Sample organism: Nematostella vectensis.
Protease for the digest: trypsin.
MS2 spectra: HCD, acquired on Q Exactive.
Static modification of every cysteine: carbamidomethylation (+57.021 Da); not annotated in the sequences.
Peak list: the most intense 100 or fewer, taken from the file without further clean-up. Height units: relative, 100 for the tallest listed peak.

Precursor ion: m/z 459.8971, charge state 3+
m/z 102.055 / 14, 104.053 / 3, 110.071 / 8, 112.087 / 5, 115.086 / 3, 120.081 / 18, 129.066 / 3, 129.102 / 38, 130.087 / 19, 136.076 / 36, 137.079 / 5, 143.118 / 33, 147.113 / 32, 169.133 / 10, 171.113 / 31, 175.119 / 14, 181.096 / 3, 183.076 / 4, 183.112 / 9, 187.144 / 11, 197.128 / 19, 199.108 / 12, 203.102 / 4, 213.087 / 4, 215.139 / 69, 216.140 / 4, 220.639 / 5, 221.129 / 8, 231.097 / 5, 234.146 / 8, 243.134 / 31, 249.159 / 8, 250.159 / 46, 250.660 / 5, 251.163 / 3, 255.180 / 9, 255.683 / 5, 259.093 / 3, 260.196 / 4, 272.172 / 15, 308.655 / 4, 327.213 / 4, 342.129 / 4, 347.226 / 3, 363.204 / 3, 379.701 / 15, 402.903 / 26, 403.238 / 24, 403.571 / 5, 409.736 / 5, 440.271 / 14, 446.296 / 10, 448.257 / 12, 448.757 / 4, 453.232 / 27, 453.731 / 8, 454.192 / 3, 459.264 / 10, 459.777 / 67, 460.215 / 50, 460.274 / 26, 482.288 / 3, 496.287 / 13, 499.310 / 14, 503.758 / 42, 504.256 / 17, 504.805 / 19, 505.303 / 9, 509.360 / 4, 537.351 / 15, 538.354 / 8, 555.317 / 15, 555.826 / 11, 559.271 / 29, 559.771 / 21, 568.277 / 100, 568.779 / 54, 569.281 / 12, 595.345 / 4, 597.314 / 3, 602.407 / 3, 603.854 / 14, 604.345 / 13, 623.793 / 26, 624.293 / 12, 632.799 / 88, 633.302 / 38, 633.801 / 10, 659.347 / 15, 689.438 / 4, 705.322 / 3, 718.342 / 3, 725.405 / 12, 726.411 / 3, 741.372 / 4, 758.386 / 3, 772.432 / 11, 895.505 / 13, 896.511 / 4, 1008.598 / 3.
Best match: IEETFGSDARPR (prob. 99%)
Modified residues: none
Elemental formula: C58H92N18O21
Calculated monoisotopic mass: 1376.6684 Da
Explained intensity: 49%
Backbone bonds with an ion: 8 of 11
Peptide ends: one end was not made by the enzyme
Stretches of unproven order: G6-D8, A9-R10
Annotation:
| m/z | ion |
|---|---|
| 175.119 | y1+ |
| 272.172 | y2+ |
| 499.310 | y4+ |
| 250.159 | y4++ |
| 758.386 | y7+ |
| 379.701 | y7++ |
| 453.232 | y8++ |
| 503.758 | y9++ |
| 568.277 | y10++ |
| 632.799 | y11++ |
| 243.134 | b2+ |
| 482.288 | y4-NH3+ |
| 597.314 | y5-NH3+ |
| 559.271 | y10-H2O++ |
| 623.793 | y11-H2O++ |
| 215.139 | a2+ |
| 203.102 | internal ET-CO |
| 213.087 | internal ET-H2O |
| 231.097 | internal ET |
| 259.093 | internal EE |
| 102.055 | E immonium |
| 112.087 | R-NH3 immonium |
| 120.081 | F immonium |
| 216.140 | a2+ isotope |
| 250.660 | y4++ isotope |
| 251.163 | y4++ 2nd isotope |
| 453.731 | y8++ isotope |
| 504.256 | y9++ isotope |
| 559.771 | y10-H2O++ isotope |
| 568.779 | y10++ isotope |
| 569.281 | y10++ 2nd isotope |
| 624.293 | y11-H2O++ isotope |
| 633.302 | y11++ isotope |
| 633.801 | y11++ 2nd isotope |